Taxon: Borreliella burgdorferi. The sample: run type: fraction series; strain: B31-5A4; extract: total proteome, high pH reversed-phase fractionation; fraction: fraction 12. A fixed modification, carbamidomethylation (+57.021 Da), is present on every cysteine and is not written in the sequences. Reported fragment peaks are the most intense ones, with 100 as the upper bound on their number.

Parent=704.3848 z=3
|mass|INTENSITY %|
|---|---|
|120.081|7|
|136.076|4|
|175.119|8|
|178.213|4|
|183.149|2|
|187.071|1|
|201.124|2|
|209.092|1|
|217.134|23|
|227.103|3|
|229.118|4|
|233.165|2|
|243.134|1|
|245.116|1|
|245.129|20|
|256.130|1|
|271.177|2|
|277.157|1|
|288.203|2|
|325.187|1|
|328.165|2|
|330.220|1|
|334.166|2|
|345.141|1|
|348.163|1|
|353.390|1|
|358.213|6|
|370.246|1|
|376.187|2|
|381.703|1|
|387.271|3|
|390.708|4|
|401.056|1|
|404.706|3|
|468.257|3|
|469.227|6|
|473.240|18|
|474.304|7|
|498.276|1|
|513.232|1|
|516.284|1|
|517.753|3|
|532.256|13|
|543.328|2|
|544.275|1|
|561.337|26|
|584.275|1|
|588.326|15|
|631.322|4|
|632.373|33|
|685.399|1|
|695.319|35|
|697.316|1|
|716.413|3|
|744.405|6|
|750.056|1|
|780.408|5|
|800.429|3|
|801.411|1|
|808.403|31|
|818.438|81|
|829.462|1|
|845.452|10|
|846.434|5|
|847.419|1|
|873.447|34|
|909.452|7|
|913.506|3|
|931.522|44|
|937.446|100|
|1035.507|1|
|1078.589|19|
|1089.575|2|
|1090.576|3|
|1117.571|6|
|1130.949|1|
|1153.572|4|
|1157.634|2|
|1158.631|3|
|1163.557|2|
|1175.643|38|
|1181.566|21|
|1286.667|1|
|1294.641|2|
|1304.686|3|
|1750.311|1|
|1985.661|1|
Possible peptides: no confident match
Observed mass: 2110.133 Da